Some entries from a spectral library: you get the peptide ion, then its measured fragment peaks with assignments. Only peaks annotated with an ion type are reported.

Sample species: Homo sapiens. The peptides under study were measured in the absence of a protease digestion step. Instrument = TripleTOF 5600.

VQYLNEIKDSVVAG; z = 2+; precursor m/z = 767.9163
136.073   25 = immonium Y
147.073   20 = y2
211.110   19 = b2-NH3
228.131   100 = b2
246.147   23 = y3
357.178   44 = internal LNE
391.196   62 = b3
405.216   21 = internal QYL
520.238   25 = internal YLNE
586.809   19 = b10-H2O^2+
600.320   17 = b5-H2O
636.337   28 = b11-H2O^2+
675.361   20 = y7
747.378   35 = b6
843.449   17 = b7-NH3
860.439   30 = b7
1031.545   22 = y10
1085.590   25 = b9-H2O
1103.568   16 = b9
1144.644   16 = y11
1172.586   18 = b10-H2O
1190.600   47 = b10
1271.670   26 = b11-H2O
1289.659   26 = b11
1307.706   38 = y12
Confidence in the match: 99%

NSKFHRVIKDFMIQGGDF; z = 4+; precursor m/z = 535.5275
120.081   100 = immonium F
129.110   7 = immonium R
166.085   47 = y1
202.075   4 = b2
281.112   18 = y2
313.146   12 = b3-NH3
459.250   10 = b4-H2O
569.325   8 = internal KFHR
620.346   6 = b16^3+
658.656   16 = b17^3+
752.413   13 = b12^2+
869.451   5 = b7
982.557   8 = b8
1110.657   4 = b9
1372.753   12 = b11
1486.756   7 = b12-NH3
1503.780   12 = b12
1616.874   19 = b13
1744.908   22 = b14
1801.966   8 = b15
1840.991   9 = b16-H2O
1956.038   15 = b17-H2O
1973.981   65 = b17
Confidence in the match: 99%

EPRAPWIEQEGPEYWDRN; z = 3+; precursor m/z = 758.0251
227.096   34 = b2
404.193   38 = y3
590.272   45 = y4
709.381   37 = a6
719.363   47 = b6-H2O
737.362   76 = b6
753.335   52 = y5
832.448   100 = b7-H2O
850.453   49 = b7
961.512   81 = b8-H2O
979.425   63 = y7
979.504   53 = b8
1036.449   52 = y8
1165.508   39 = y9
1276.561   37 = b11-NH3
1293.603   44 = b11
Confidence in the match: 99%

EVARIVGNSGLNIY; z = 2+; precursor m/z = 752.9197
136.075   67 = immonium Y
201.121   29 = a2
439.243   27 = b4-NH3
455.242   27 = b9-NH3^2+
456.256   48 = b4
650.393   34 = b6-H2O
662.373   64 = b13^2+
668.420   35 = b6
839.480   36 = b8
919.473   28 = y9-NH3
926.533   32 = b9
955.529   31 = a10
965.510   32 = b10-H2O
983.524   38 = b10
1068.626   84 = a11
1096.616   100 = b11
1182.669   59 = a12
1192.640   54 = b12-H2O
1193.612   41 = b12-NH3
1210.652   82 = b12
1305.728   28 = b13-H2O
1323.761   63 = b13
Confidence in the match: 99%